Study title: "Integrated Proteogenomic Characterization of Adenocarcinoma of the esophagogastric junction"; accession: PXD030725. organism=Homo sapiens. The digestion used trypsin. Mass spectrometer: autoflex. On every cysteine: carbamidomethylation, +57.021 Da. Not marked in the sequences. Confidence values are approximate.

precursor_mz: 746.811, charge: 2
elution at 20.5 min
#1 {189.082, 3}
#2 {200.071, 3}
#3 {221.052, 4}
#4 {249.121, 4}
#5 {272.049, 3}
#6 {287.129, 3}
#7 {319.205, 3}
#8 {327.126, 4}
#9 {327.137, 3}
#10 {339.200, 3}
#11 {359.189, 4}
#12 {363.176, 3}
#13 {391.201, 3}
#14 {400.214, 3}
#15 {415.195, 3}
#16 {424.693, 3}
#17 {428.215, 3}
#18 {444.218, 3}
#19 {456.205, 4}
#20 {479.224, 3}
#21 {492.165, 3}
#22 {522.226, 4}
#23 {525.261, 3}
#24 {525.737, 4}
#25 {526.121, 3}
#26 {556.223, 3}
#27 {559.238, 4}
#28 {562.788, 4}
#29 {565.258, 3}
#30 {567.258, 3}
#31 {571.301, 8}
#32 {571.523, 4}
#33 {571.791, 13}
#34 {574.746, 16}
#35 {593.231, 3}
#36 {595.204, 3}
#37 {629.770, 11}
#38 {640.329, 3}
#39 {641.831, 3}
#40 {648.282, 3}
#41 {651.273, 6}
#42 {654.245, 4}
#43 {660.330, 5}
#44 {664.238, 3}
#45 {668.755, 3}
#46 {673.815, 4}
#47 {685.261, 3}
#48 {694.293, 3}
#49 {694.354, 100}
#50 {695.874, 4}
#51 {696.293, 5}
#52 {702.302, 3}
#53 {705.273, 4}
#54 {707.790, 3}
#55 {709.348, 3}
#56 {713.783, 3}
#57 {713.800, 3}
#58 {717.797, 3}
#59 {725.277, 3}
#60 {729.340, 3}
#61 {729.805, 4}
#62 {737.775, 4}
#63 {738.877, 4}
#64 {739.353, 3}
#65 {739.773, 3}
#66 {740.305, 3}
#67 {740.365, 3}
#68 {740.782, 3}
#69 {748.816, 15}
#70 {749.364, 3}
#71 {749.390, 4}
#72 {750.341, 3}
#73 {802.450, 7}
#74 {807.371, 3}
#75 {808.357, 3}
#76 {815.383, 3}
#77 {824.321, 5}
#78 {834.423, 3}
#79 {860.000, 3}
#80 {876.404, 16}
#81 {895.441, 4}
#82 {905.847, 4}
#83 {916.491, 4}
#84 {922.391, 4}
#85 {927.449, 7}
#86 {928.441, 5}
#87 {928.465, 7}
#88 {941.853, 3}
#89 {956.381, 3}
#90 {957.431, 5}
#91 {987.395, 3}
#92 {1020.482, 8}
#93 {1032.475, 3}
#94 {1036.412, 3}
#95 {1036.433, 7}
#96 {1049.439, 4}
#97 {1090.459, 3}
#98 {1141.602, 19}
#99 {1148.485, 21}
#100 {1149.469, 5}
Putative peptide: DTQPEDGVEMDTR [0.90]
Modified residues: none
Share of listed intensity explained: 14%
Cleavages seen: 6 of 12
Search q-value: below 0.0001
Protein match: Leukocyte immunoglobulin-like receptor subfamily B member 2 (LILRB2, Q8N423)
Protein positions: 537-549
Measured neutral mass: 1491.607 Da
Explained peaks: b3-18 327.13, y4 522.23, y10^2 574.75, y11-18^2 629.77, y5 651.27, b7-18 725.28, y6 750.34, y7 807.37, y8 922.39, y10 1148.49